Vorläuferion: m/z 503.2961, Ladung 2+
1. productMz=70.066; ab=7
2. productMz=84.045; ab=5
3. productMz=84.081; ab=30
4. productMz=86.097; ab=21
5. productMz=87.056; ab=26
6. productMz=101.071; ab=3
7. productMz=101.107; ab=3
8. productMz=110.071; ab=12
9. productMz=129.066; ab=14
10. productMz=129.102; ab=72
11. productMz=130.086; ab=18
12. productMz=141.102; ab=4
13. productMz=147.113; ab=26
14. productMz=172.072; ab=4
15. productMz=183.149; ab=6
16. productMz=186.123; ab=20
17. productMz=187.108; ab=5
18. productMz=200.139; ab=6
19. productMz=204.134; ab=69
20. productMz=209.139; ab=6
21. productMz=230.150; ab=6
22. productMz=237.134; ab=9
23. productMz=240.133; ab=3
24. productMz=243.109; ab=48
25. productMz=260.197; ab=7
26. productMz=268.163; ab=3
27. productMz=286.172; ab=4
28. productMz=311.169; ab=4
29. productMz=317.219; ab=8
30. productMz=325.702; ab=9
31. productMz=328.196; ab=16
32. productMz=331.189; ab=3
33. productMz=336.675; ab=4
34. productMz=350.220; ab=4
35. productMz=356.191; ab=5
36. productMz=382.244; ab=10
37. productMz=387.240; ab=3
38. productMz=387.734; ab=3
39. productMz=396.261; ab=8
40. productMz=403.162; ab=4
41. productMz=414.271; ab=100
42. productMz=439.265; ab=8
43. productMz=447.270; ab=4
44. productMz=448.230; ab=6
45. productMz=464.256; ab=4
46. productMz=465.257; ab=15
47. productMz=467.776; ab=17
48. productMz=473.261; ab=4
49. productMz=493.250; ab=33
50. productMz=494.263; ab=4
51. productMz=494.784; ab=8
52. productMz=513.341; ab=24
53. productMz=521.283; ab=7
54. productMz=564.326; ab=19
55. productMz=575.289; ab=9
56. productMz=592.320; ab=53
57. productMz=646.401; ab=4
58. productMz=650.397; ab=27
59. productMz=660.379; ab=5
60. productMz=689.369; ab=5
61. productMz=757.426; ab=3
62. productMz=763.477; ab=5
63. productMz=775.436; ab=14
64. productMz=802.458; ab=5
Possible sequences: {"AGNIHVPIGK": 0.99}
Explained intensity: 88%; Bond coverage: 9 of 9; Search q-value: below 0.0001; Protein: Large ribosomal subunit protein uL1 (rplA, A0ABM5M3P5); Order not fixed by the main ion series: none
Ion assignments:
  70.07 immonium P
  84.08 immonium K-NH3
  86.10 immonium L/I
  87.06 immonium N
  101.07 a2+
  101.11 immonium K
  110.07 immonium H
  129.07 b2+
  129.10 y1-H2O+
  130.09 y1-NH3+
  147.11 y1+
  172.07 internal GN
  186.12 y2-H2O+
  187.11 y2-NH3+
  204.13 y2+
  209.14 internal HV-CO
  237.13 internal HV
  243.11 b3+
  268.16 internal PIG
  317.22 y3+
  325.70 y6++
  328.20 a4+
  336.68 b7-NH3++
  350.22 internal IHV
  356.19 b4+
  382.24 y7++
  396.26 y4-H2O+
  414.27 y4+
  439.27 y8++
  447.27 internal IHVP
  465.26 a5+
  467.78 y9++
  493.25 b5+
  494.78 prec-NH3++
  513.34 y5+
  564.33 a6+
  575.29 b6-NH3+
  592.32 b6+
  650.40 y6+
  689.37 b7+
  763.48 y7+
  802.46 b8+

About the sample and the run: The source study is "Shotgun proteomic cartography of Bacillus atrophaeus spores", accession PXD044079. organism=Bacillus atrophaeus ATCC 9372. Recorded for this sample: strain: ATCC 9372; material: spores; extract: SDS-PAGE single band, trypsin digest. Protein digestion was performed with trypsin. Spectrometer: Q Exactive HF.